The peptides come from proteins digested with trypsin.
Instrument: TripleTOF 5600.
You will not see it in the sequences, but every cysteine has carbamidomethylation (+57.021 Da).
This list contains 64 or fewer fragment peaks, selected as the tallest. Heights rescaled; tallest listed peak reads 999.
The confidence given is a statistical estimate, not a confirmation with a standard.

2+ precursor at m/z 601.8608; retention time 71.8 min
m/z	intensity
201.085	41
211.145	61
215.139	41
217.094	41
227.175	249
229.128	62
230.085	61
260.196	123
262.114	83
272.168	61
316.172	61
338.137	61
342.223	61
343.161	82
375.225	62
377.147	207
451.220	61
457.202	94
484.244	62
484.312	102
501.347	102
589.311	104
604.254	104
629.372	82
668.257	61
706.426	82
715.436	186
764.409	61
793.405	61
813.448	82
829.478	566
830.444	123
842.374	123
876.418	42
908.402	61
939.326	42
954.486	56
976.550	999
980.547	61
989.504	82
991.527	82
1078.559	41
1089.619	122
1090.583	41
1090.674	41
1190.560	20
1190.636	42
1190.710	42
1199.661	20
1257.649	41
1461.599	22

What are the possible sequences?
LLFNDVQLLK, 99%

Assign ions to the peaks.
b2	227.175
y2	260.196
int(DVQ)	343.161
int(FND)	377.147
int(NDVQ)	457.202
y4-NH3	484.312
y4	501.347
y6	715.436
y7	829.478
b7	830.444
y8	976.550
y9	1089.619

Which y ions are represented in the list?
y2, y4, y6, y7, y8 and y9.

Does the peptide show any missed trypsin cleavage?
None present.